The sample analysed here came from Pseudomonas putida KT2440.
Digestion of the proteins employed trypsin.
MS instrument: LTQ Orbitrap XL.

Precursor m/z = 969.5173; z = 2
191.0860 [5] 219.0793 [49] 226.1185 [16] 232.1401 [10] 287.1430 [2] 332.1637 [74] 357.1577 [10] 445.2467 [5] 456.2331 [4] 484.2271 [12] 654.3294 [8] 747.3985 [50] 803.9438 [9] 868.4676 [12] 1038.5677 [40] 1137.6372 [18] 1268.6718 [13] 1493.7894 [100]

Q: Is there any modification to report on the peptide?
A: Yes, modified as follows: deamidation on N16.

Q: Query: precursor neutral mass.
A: That works out to 1937.020 Da: (m/z − 1.00728) × 2.

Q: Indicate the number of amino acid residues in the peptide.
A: Length: 18 residues.

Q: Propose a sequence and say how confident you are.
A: {"SMILPQMVGLTIAVHN(deam)GR": "probable, 95%"}

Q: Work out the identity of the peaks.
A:
  232.1401 y(2)
  484.2271 y(4)
  654.3294 y(6)
  868.4676 y(8)
  1038.5677 y(10)
  1137.6372 y(11)
  1268.6718 y(12)
  1493.7894 y(14)
  747.3985 y(14)^2+
  803.9438 y(15)^2+
  219.0793 b(2)
  332.1637 b(3)
  445.2467 b(4)
  191.0860 a(2)
  226.1185 internal-PQ
  357.1577 internal-PQM

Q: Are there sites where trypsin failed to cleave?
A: None present.